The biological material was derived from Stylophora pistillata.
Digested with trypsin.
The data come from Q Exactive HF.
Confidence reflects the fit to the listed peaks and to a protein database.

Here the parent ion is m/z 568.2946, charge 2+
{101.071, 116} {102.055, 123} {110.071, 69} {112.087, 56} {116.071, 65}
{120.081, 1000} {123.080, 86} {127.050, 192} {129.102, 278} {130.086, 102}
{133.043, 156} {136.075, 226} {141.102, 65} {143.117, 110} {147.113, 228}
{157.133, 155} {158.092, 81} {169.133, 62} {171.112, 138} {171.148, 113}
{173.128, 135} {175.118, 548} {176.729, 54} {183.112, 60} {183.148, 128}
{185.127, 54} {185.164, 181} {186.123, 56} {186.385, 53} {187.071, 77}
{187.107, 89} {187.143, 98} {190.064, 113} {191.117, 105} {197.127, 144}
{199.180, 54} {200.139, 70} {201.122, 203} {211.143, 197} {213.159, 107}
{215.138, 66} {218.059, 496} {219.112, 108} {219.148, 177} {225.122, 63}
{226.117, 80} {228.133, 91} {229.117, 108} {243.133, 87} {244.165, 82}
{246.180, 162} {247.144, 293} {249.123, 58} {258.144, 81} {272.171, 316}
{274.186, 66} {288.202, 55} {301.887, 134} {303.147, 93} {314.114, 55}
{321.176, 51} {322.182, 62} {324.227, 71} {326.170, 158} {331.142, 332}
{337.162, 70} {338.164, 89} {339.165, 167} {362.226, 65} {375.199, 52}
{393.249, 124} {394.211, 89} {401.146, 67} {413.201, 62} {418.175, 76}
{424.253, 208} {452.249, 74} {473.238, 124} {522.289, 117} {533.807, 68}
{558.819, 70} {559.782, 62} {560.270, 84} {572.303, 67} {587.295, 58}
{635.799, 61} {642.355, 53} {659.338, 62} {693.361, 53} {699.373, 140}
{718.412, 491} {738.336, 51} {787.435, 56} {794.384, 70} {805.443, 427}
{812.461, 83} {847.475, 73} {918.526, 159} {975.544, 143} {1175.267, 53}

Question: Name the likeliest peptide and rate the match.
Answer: C(cam)GLSPVQ(deam)FVK 0.99

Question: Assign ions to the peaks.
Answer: 120.081 imm F | 218.059 b2 | 718.412 y6 | 805.443 y7 | 331.142 b3 | 129.102 y1-H2O | 147.113 y1 | 246.180 y2 | 918.526 y8 | 326.170 internal PVQ(deam) | 133.043 a1 | 975.544 y9 | 473.238 internal PVQ(deam)F | 393.249 y3 | 522.289 y4 | 190.064 a2 | 130.086 y1-NH3 | 303.147 a3 | 258.144 internal GLS | 418.175 b4 | 572.303 internal PVQ(deam)FV | 413.201 internal SPVQ(deam) | 559.782 precursor-NH3++ | 787.435 y7-H2O

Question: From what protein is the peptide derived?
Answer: MAM and LDL-receptor class A domain-containing protein 1 (MALRD1, A0A2B4S394), residues 9250 to 9259.